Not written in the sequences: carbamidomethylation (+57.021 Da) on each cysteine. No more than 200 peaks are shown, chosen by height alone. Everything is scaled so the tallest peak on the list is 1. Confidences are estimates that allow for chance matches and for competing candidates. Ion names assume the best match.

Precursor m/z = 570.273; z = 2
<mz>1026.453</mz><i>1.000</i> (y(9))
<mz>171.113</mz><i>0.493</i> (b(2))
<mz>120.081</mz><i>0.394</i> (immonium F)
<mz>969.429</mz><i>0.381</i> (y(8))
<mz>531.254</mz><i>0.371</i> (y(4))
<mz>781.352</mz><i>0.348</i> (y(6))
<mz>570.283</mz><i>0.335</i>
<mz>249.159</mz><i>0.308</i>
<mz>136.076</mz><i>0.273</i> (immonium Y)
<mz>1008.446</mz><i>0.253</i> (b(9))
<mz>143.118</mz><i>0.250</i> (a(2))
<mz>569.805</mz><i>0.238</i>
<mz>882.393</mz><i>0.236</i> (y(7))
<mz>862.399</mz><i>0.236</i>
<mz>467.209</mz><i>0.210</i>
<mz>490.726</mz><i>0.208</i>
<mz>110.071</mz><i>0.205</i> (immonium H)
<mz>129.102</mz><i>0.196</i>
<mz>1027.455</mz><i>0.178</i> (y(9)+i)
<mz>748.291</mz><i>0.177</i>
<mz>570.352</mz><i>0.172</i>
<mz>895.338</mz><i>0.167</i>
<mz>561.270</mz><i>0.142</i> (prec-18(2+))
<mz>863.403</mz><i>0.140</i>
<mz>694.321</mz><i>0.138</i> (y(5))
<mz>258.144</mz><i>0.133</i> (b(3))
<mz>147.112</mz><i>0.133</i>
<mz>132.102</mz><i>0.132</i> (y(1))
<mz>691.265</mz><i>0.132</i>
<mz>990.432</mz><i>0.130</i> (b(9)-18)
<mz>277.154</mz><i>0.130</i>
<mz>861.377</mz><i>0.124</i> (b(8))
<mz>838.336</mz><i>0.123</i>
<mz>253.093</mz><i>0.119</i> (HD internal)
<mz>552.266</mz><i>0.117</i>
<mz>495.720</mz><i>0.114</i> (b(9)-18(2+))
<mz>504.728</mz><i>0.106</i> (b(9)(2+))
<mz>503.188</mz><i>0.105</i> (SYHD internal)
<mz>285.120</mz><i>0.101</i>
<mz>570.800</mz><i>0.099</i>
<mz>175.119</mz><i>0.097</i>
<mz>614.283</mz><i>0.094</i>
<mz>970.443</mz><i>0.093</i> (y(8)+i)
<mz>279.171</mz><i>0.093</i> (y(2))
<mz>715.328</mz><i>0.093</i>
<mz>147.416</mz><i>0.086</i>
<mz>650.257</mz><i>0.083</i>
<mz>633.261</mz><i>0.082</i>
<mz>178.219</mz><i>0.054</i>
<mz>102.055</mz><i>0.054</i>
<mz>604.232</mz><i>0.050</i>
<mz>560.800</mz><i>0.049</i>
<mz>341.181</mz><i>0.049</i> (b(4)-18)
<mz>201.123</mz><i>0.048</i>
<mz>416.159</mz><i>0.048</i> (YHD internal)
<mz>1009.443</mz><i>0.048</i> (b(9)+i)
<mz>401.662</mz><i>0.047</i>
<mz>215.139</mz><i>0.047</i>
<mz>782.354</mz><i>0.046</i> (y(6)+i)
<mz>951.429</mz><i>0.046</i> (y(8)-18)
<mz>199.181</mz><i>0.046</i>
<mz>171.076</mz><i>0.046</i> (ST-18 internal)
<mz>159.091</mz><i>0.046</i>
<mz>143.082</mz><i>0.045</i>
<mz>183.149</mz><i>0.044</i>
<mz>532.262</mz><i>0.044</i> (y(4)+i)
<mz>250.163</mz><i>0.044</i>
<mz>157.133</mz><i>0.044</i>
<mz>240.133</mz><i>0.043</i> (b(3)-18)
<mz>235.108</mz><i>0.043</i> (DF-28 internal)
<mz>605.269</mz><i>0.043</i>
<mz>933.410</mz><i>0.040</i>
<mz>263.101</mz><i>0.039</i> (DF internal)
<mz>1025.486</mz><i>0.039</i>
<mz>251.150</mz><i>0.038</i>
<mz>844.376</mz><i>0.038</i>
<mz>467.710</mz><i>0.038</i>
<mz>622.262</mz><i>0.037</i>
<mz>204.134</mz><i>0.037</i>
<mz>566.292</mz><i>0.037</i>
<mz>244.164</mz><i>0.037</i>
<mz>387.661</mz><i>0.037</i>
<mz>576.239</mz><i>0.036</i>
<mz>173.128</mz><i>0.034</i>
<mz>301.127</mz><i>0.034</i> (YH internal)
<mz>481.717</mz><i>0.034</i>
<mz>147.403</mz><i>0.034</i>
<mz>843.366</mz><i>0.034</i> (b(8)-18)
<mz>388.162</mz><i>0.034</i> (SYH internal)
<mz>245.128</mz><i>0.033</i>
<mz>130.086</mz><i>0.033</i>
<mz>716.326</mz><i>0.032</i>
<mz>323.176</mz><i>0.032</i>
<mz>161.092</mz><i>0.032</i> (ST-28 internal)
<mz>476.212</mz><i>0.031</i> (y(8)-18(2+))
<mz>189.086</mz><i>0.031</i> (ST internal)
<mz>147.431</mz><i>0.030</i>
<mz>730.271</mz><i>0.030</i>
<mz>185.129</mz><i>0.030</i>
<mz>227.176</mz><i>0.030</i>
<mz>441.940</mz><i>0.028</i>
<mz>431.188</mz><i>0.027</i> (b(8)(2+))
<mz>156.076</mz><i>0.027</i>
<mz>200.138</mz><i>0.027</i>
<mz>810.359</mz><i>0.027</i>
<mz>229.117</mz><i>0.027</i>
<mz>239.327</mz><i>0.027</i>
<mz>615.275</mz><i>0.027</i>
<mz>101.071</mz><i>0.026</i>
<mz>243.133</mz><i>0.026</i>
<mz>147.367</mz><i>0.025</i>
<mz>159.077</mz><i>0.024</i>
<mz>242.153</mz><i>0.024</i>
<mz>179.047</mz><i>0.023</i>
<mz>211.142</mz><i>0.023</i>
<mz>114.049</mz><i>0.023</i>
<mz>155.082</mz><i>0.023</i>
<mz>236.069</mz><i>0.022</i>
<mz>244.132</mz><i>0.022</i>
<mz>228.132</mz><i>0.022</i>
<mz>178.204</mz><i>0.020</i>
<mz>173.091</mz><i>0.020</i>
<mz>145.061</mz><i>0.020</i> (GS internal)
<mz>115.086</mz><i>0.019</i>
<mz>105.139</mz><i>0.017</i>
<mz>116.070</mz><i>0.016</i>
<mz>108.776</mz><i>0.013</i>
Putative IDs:
1. LGSTSYHDFL	0.99
Calculated monoisotopic mass: 1138.5295 Da | Cleavages seen: 8 of 9 | Specificity: one end was not made by the enzyme | Order not fixed by the main ion series: H7-D8

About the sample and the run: Sample details: run type: standard; material: synthetic tryptic peptide pool. The instrument in this experiment was Orbitrap Fusion ETD; ions were fragmented by HCD. Origin: chemical peptide synthesis.